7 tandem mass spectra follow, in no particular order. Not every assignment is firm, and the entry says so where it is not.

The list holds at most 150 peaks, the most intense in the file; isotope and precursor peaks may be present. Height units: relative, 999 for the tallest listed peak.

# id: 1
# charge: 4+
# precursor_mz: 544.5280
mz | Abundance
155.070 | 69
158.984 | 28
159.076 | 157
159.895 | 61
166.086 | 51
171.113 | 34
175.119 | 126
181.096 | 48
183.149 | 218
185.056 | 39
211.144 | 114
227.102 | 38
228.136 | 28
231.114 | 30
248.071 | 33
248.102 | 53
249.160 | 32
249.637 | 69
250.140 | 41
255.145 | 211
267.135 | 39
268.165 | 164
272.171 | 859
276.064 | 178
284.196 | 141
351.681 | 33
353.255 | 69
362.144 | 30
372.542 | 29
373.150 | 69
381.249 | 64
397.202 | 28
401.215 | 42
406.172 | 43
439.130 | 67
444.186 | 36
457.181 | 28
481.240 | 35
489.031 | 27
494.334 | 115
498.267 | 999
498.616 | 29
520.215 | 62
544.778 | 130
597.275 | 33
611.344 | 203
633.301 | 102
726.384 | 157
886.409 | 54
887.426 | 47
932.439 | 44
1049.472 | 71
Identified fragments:
175.119,y1+ +R
272.171,y2+ +P
401.215,y3+ +E
498.267,y4+ +P
249.637,y4++
726.384,y6+ +DL
886.409,y7+ +C[Carbamidomethyl]
1049.472,y8+ +Y
159.076,b2+ +SA
406.172,b4+ +GW[Trp->Kynurenin]
520.215,b5+ +N
633.301,b6+ +I
255.145,y2-NH3+
481.240,y4-NH3+
171.113,int IG
183.149,int IP-CO
211.144,int IP
227.102,int PE
228.136,int NI
248.071,int C[Carbamidomethyl]D-CO
248.102,int GW[Trp->Kynurenin]
268.165,int PIG
276.064,int C[Carbamidomethyl]D
284.196,int IGL
362.144,int GW[Trp->Kynurenin]N
381.249,int IPIG
439.130,int YC[Carbamidomethyl]D
494.334,int PIGLL
250.140,y4++ isotope
First choice: SAGW[Trp->Kynurenin]NIPIGLLYC[Carbamidomethyl]DLPEPR, 0.85
Modified residues: oxidation to kynurenine on W4 and carbamidomethylation on C13
Molecular formula: C98H151N25O29S
Monoisotopic mass: 2174.0830 Da
Error: -0.1 ppm
Organism: Homo sapiens
Precursor neutral mass: 2174.083 Da

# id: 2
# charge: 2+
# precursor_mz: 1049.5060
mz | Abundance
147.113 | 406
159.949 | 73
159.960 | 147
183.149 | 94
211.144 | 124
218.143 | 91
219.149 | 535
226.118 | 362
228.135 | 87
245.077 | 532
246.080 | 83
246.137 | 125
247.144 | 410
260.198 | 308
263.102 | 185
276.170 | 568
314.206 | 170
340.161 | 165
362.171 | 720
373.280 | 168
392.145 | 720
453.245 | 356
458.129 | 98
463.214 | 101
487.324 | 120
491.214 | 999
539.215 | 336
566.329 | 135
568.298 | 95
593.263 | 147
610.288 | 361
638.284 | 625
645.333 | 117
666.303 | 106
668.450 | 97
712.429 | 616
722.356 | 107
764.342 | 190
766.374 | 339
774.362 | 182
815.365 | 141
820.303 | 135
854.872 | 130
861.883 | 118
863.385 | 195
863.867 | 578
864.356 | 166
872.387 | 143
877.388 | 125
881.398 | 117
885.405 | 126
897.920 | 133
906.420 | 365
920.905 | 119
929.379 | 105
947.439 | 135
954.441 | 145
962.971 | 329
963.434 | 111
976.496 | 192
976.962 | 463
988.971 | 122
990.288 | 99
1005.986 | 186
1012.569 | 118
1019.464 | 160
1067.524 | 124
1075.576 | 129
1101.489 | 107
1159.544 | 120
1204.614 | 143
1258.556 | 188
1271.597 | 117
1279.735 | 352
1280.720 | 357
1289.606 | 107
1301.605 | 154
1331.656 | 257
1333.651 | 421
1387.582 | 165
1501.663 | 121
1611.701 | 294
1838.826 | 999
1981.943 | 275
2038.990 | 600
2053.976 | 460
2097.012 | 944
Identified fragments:
147.113,y1+ +K
260.198,y2+ +I
373.280,y3+ +L
487.324,y4+ +N
712.429,y6+ +PQ
247.144,b2+ +VF
362.171,b3+ +D
491.214,b4+ +E
638.284,b5+ +F
766.374,b6+ +K
976.496,b8+ +PL
1075.576,b9+ +V
1204.614,b10+ +E
1611.701,b13+ +E[Cation:Fe]PQ
863.385,b14++ +N
1838.826,b15+ +L
722.356,y12-NH3++
1981.943,y16-NH3+
854.872,b14-NH3++
219.149,a2+
610.288,a5+
340.161,int PQN
392.145,int FDE
453.245,int PQNL
539.215,int FDEF
566.329,int PQNLI
First choice: VFDEFKPLVEEPQNLIK and an iron(III) ion in place of three protons (+52.911 Da), position not fixed by the fragments, 0.90
Organism: Homo sapiens
Precursor neutral mass: 2096.997 Da

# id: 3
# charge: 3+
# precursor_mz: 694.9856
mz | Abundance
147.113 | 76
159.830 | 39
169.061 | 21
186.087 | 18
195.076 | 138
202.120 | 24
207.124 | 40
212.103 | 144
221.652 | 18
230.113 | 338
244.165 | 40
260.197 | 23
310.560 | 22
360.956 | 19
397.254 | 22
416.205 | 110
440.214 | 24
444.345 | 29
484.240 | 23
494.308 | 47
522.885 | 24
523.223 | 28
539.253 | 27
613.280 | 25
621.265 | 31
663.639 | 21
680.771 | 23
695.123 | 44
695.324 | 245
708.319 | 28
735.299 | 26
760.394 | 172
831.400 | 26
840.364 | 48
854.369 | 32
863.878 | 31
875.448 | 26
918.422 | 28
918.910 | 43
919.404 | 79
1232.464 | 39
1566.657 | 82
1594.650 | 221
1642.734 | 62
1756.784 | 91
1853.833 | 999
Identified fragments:
147.113,y1+ +K
260.197,y2+ +L
397.254,y3+ +H
494.308,y4+ +P
1642.734,y13+
1756.784,y14+ +N
1853.833,y15+ +P
230.113,b2+ +TQ
918.422,y15-H2O++
918.910,y15-NH3++
212.103,b2-H2O+
202.120,a2+
919.404,y15-NH3++ isotope
First choice: TQPNLDNC[Carbamidomethyl]PFHDQPHLK, carrying a sodium ion in place of a proton (+21.982 Da) at an undetermined site, 0.40
Precursor neutral mass: 2081.935 Da

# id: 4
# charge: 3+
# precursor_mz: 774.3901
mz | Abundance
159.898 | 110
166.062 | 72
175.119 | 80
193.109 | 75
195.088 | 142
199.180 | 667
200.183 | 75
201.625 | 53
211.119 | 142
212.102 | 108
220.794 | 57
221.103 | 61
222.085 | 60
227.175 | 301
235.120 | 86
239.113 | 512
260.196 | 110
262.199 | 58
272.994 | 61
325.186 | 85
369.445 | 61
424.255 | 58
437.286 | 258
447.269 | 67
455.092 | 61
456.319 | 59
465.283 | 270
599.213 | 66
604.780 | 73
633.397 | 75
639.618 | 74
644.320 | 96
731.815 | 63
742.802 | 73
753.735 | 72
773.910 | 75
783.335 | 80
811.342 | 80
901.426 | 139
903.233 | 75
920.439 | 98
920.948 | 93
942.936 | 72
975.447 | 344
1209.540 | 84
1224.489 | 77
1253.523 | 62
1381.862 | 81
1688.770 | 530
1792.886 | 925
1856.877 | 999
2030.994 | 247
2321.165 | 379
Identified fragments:
260.196,y2+ +IK
633.397,y5+ +IM[Oxidation]L
1856.877,y16+
227.175,b2+ +II
465.283,b4+ +TH
1688.770,b15+
901.426,b16++ +I
456.319,y4-CH4SO+
1792.886,y16-CH4SO+
920.439,y16-NH3++
2030.994,y18-CH4SO+
447.269,b4-H2O+
199.180,a2+
437.286,a4+
2321.165,p+
200.183,a2+ isotope
920.948,y16-NH3++ isotope
First choice: IITHPNFNGNTLDNDIM[Oxidation]LIK plus a sodium ion in place of a proton (+21.982 Da), site not determined, 0.40
Precursor neutral mass: 2320.148 Da

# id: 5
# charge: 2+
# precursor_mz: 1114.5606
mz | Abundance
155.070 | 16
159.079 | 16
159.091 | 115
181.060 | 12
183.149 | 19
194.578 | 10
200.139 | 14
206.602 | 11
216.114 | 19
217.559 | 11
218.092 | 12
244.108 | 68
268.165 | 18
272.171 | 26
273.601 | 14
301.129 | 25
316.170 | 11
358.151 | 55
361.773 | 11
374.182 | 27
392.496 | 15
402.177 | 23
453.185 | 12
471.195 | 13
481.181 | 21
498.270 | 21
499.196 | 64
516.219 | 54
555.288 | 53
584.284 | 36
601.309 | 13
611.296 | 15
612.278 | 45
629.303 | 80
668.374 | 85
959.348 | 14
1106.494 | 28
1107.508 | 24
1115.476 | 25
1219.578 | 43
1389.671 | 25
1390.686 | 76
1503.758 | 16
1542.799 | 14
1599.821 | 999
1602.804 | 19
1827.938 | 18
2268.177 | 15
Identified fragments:
272.171,y2+ +PR
555.288,y4+ +PE[Carbamidomethyl]
668.374,y5+ +L
1106.494,y8+ +YC[Carbamidomethyl]D
1219.578,y9+ +L
1599.821,y13+
159.079,b2+ +SA
402.177,b4+ +GW
516.219,b5+ +N
629.303,b6+ +I
499.196,b5-NH3+
611.296,b6-H2O+
612.278,b6-NH3+
374.182,a4+
601.309,a6+
216.114,int GW-CO
244.108,int GW
268.165,int PIG
301.129,int WN
358.151,int GWN
159.091,W immonium
First choice: SAGWNIPIGLLYC[Carbamidomethyl]DLPE[Carbamidomethyl]PR, 0.70
Precursor neutral mass: 2227.107 Da

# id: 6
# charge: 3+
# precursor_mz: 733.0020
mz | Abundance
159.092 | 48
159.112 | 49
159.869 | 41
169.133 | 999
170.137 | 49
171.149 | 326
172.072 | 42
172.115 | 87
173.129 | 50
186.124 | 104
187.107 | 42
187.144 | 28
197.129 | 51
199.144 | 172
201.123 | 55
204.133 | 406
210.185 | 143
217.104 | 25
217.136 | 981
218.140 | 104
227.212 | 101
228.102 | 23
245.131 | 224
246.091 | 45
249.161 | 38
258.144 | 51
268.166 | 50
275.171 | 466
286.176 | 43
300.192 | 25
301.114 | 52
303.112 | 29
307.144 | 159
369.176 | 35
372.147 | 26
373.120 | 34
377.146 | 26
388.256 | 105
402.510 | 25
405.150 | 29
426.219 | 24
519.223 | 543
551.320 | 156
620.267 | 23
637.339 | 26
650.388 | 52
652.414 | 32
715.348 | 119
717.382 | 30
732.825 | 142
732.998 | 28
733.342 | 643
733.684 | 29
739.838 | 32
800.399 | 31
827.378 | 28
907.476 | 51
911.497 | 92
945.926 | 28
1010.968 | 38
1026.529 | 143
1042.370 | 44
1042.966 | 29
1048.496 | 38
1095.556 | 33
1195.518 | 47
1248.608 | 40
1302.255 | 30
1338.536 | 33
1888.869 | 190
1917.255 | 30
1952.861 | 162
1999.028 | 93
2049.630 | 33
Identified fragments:
204.133,y2+ +GK
275.171,y3+ +A
388.256,y4+ +I
551.320,y5+ +Y
650.388,y6+ +V
911.497,y9+ +GGF
1048.496,y10+ +D[Cation:Na]
1248.608,y12+ +SL
1952.861,y19+
245.131,b2+ +IM
186.124,y2-H2O+
187.107,y2-NH3+
258.144,y3-NH3+
1888.869,y19-CH4SO+
217.136,a2+
732.998,p+++
301.114,int NGE
303.112,int MNG
218.140,a2+ isotope
First choice: IMNGEADAM[Oxidation]SLDGGFVYIAGK and a sodium ion in place of a proton (+21.982 Da), position not fixed by the fragments, 0.40
Precursor neutral mass: 2195.984 Da

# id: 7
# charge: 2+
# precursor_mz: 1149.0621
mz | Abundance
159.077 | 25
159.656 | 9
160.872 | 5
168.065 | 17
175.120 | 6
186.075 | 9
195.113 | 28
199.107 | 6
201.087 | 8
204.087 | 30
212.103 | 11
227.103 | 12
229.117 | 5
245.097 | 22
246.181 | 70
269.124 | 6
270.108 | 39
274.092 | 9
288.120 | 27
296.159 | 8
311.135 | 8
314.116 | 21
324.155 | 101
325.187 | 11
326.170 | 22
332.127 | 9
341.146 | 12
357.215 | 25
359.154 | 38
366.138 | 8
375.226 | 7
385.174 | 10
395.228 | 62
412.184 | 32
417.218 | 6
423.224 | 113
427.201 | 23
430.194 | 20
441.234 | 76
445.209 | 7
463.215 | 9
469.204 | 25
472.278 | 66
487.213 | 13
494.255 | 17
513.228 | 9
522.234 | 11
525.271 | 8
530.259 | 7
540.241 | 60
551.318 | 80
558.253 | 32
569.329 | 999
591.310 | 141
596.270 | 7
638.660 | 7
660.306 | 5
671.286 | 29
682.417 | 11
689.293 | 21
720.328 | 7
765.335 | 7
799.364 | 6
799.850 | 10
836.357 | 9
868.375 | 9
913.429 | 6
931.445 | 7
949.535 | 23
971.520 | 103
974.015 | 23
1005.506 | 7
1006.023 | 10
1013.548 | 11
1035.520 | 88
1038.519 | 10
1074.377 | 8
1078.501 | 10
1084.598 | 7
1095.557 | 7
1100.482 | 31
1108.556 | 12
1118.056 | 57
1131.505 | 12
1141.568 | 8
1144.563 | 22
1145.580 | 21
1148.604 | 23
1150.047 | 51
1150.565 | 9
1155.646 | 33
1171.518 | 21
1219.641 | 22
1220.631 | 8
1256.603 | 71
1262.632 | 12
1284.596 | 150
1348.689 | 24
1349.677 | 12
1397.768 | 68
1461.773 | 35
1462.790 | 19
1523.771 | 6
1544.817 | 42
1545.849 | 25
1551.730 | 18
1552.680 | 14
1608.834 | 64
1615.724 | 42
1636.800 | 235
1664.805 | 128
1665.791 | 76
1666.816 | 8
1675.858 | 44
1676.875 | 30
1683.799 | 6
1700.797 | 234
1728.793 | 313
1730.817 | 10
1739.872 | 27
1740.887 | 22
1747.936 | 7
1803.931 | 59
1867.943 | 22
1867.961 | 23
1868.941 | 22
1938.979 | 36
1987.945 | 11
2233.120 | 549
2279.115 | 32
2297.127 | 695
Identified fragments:
246.181,y2+ +VK
375.226,y3+ +E
472.278,y4+ +P
569.329,y5+ +P
682.417,y6+ +I
1013.548,y9+ +PM[Oxidation]S
1348.689,y12+ +E[Cation:Na]AI
1461.773,y13+ +L
1608.834,y14+ +F
1739.872,y15+ +M
1867.943,y17+ +GA
1938.979,y18+ +A
1005.506,y19++ +A
159.077,b2+ +GT
288.120,b3+ +E
359.154,b4+ +A
430.194,b5+ +A
487.213,b6+ +G
558.253,b7+ +A
689.293,b8+ +M
836.357,b9+ +F
1100.482,b11+ +LE[Cation:Na]
1171.518,b12+ +A
1284.596,b13+ +I
1615.724,b16+ +PM[Oxidation]S
1728.793,b17+ +I
357.215,y3-H2O+
551.318,y5-H2O+
949.535,y9-CH4SO+
1397.768,y13-CH4SO+
1803.931,y17-CH4SO+
270.108,b3-H2O+
341.146,b4-H2O+
412.184,b5-H2O+
469.204,b6-H2O+
540.241,b7-H2O+
671.286,b8-H2O+
931.445,b10-H2O+
1664.805,b17-CH4SO+
1987.945,b20-CH4SO+
530.259,a7+
1256.603,a13+
1700.797,a17+
2297.127,p+
195.113,int PP
199.107,int PE-CO
201.087,int EA
227.103,int PE
229.117,int EV
245.097,int PM[Oxidation]
314.116,int PM[Oxidation]S-H2O
324.155,int PPE
326.170,int PEV
332.127,int PM[Oxidation]S
395.228,int SIPP
423.224,int PPEV
445.209,int IPM[Oxidation]S
1740.887,y15+ isotope
1868.941,y17+ isotope
First choice: GTEAAGAMFLEAIPM[Oxidation]SIPPEVK with a sodium ion in place of a proton (+21.982 Da) (unlocalised), 0.75; or GTEAAGAMFLEAIP[Oxidation]MSIPPEVK, carrying a sodium ion in place of a proton (+21.982 Da) at an undetermined site, 0.10
The peaks do not settle the modification site.
Organism: Homo sapiens
Precursor neutral mass: 2296.110 Da

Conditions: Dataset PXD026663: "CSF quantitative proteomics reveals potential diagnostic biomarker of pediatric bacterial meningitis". Source species: Homo sapiens. CSF 50 ul, RapigestSF denaturation, DTT reduction, IAM alkylation, overnight trypsin digestion, desalting; nanoLC (EASY-nLC 1000) Q Exactive Plus, 120 min gradient, DDA HCD. Digestion enzyme: trypsin. Processing: isotope clusters collapsed and converted to charge 1; other peaks left as measured.